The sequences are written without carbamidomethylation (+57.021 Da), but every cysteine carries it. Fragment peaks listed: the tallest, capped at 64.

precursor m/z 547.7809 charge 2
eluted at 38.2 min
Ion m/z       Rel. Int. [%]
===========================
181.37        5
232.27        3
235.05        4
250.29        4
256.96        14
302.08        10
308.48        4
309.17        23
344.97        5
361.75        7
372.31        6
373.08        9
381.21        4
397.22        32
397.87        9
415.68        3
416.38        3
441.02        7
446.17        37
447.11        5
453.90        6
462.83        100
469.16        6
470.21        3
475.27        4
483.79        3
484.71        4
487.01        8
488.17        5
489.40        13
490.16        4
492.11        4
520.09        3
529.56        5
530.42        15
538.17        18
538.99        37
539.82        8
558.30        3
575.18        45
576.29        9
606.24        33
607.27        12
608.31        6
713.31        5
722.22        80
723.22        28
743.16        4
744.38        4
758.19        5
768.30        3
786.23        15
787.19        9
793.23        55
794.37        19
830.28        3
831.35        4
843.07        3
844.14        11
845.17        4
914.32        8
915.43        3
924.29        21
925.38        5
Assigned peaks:
462.83 → y7(2+)
722.22 → y5
793.23 → y6
575.18 → y4
538.99 → p-H2O(2+)
446.17 → y3
397.22 → y6(2+)
723.22 → y5 13C
309.17 → y2
924.29 → y7
794.37 → y6 13C
786.23 → b7
302.08 → b3
576.29 → y4 13C
373.08 → b4
787.19 → b7 13C
914.32 → b8
925.38 → y7 13C
447.11 → y3 13C
492.11 → a5
520.09 → b5
768.30 → b7-H2O
915.43 → b8 13C
Top candidate: GLMAFEHQR[+6.0201] (99%)
Elemental formula: C41[13C]6H73N15O13S
Error: +3.5 ppm
Intensity explained: 67%
Bonds covered: 7 of 8
Protein: Neutral alpha-glucosidase AB (Ganab, Q8BHN3)
Residues: 174-182
Organism: Mus musculus
Stretches of unproven order: G1-L2

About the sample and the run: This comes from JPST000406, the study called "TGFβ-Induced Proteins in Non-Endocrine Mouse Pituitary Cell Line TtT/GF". This sample is of Mus musculus origin. The study asks which proteins are induced by TGFβ in the mouse pituitary cell line TtT/GF, which has folliculostellate and pericyte-like properties. SILAC was used: vehicle-treated cells in light medium were mixed with heavy-labelled cells treated with TGFβ or with the TGFβ receptor I inhibitor SB431542, in three experiments, with fractionated samples measured twice. Sample details: strain: TtT/GF; material: cultured cells; silac mix: vehicle (light) and SB431542 TGFβ receptor I inhibitor (heavy); fraction: fraction 15. Digest: trypsin. Instrument: LTQ Orbitrap. Fragment m/z values are accurate only to about 0.5.